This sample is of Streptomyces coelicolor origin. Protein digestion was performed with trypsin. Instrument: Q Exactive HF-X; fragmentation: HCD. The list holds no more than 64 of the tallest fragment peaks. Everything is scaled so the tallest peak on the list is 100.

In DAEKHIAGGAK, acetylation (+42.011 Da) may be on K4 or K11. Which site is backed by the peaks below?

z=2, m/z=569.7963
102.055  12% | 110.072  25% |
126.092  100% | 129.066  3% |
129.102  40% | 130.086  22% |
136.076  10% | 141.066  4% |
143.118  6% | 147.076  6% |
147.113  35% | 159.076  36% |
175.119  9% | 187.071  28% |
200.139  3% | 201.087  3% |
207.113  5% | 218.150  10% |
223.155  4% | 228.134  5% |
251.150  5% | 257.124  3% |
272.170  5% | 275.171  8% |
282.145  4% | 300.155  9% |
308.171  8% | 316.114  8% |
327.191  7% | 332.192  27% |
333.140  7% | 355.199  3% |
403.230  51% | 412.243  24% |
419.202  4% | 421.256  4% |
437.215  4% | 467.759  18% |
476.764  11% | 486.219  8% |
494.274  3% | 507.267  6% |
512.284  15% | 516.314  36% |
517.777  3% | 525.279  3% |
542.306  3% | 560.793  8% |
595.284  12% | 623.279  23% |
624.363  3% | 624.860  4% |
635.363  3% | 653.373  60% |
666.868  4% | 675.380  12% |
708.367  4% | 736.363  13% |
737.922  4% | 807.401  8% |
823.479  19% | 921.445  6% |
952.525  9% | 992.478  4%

Ion evidence (y5 at 403.230, y6 at 516.314 and y7 at 653.373) fits K4, not K11. The peptide is DAEK[+42.0106]HIAGGAK; the site is K4.

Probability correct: 99%
Ion assignments: {"126.092": "imm. K(ac)-NH3", "653.373": "y7", "403.230": "y5", "129.102": "y1-H2O", "159.076": "a2", "516.314": "y6", "147.113": "y1", "187.071": "b2", "332.192": "y4", "110.072": "imm. H", "412.243": "y8++", "623.279": "b5", "130.086": "y1-NH3", "823.479": "y8", "467.759": "y9-H2O++", "512.284": "y10++", "736.363": "b6", "102.055": "imm. E", "595.284": "a5", "476.764": "y9++", "218.150": "y2", "952.525": "y9", "300.155": "int. EK[+42.0106]", "560.793": "prec-H2O++", "316.114": "b3", "807.401": "b7", "486.219": "b4", "308.171": "int. K[+42.0106]H", "275.171": "y3", "327.191": "y7++", "143.118": "imm. K(ac)", "921.445": "b9", "251.150": "int. HI", "282.145": "int. EK[+42.0106]-H2O", "419.202": "int. EK[+42.0106]H-H2O", "992.478": "b10", "223.155": "int. HI-CO", "421.256": "int. K[+42.0106]HI", "437.215": "int. EK[+42.0106]H", "708.367": "a6", "129.066": "int. AG", "200.139": "y2-H2O", "201.087": "int. AE", "257.124": "int. AGGA"}